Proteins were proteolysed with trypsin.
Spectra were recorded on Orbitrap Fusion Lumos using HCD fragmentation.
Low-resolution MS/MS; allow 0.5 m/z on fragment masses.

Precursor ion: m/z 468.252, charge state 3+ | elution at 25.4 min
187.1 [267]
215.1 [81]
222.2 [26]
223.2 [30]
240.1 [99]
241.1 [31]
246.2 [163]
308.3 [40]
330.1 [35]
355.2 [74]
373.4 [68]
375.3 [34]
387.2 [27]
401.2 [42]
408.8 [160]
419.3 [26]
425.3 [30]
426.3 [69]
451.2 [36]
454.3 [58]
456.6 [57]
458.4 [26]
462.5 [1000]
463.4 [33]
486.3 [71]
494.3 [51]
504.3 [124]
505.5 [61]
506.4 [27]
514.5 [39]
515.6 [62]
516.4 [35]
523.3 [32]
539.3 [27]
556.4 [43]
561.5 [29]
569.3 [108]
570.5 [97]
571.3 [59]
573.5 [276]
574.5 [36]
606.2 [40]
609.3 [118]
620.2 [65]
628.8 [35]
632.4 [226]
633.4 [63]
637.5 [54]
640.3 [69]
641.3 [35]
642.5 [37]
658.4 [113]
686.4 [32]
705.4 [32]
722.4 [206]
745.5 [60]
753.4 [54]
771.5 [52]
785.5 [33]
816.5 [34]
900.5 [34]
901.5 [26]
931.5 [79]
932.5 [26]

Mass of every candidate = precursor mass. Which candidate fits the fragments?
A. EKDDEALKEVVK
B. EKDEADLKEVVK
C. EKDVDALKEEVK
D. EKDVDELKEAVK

Select C (EKDVDALKEEVK). Number of matched b and y ions: 9 for A, 10 for B, 18 for C and 12 for D.

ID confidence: almost certain
Peak labels: b_3++ = 187.1; b_2-H2O = 240.1; y_2 = 246.2; b_3-H2O = 355.2; y_3 = 375.3; y_7++ = 408.8; b_4-H2O = 454.3; precursor-H2O+++ = 462.5; y_4-H2O = 486.3; y_4 = 504.3; b_5-H2O = 569.3; y_10++ = 573.5; y_5 = 632.4; y_5 13C = 633.4; y_11++ = 637.5; b_6-H2O = 640.3; b_6 = 658.4; y_6 = 745.5; b_7-H2O = 753.4; b_7 = 771.5; y_7 = 816.5; y_8 = 931.5; y_8 13C = 932.5